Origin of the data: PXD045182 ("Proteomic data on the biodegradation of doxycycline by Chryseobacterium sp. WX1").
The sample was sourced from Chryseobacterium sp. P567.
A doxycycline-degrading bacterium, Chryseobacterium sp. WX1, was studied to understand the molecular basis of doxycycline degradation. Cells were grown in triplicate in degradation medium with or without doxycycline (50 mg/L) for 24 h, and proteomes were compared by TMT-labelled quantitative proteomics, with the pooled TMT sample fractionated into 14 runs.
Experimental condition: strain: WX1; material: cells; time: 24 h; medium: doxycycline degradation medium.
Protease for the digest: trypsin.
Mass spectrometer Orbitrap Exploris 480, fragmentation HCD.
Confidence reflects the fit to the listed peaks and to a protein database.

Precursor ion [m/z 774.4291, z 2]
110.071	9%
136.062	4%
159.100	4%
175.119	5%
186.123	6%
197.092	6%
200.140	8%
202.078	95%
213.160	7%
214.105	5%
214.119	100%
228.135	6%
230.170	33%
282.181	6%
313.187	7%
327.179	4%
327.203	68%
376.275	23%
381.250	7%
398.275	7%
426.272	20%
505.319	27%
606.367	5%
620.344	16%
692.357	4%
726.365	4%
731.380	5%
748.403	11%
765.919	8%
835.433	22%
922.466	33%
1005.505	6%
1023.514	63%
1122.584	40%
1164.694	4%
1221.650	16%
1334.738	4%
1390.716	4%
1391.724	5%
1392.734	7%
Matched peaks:
ion	m/z
a2	186.123
b2-NH3	197.092
internal-NI-CO	200.140
internal-IV	213.160
b2	214.119
internal-NI	228.135
whole tag	230.170
b3	327.203
y1	376.275
a4	398.275
b4	426.272
y2	505.319
y3	620.344
y4-NH3	731.380
y4	748.403
precursor-NH3^2+	765.919
y5	835.433
y6	922.466
y7-H2O	1005.505
y7	1023.514
y8	1122.584
y9	1221.650
y10	1334.738
Top hit: VNIVVTSSQDEK[TMT6plex]
Estimated probability: 99%
Other contenders: none
Chemical formula: C63[13C]4H115N16[15N]O24; Theoretical neutral mass: 1546.8405 Da; Backbone bonds with an ion: 10 of 11; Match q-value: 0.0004; Precursor neutral mass: 1546.844 Da